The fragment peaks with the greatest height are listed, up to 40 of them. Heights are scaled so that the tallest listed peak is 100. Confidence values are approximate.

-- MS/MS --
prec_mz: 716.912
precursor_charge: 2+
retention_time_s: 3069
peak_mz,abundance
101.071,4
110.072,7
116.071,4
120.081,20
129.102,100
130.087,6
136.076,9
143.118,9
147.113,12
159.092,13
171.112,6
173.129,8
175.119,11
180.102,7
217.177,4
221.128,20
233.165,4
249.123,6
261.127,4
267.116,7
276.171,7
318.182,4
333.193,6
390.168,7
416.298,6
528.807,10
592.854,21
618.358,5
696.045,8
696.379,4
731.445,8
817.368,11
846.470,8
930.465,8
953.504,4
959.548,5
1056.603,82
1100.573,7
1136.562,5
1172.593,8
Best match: TFKPIDLSDLKR
Confidence: very high
Competing matches: none
Modified residues: none | Calculated monoisotopic mass: 1431.8086 Da | Matched intensity: 43% | Taxon: Mus musculus | Precursor neutral mass: 1431.809 Da | Order not shown by the fragments: T1-F2, S8-D9, L10-K11
Labelled peaks:
- imm F, 120.081
- y1, 175.119
- a2, 221.128
- b2, 249.123
- int. FK, 276.171
- y3, 416.298
- y9(2+), 528.807
- y10(2+), 592.854
- y5, 618.358
- y6, 731.445
- y7, 846.470
- y8, 959.548
- y9, 1056.603

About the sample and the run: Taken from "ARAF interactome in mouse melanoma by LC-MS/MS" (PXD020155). The specimen is from Mus musculus. NP40 lysis; anti-ARAF immunoprecipitation with protein-A magnetic beads; on-bead trypsin/LysC digestion; C18 StageTip desalting; nanoLC on a 50 cm C18 column; Q Exactive HF-X, data-dependent top-20 HCD, label-free. Experimental condition: strain: NRAS-mutated mouse melanoma cells; material: cultured melanoma cells; medium: HAM F-12 with 10% fetal bovine serum; extract: anti-ARAF immunoprecipitation, on-bead tryptic digest. The digestion used trypsin. MS2 spectra: HCD, acquired on Q Exactive HF-X.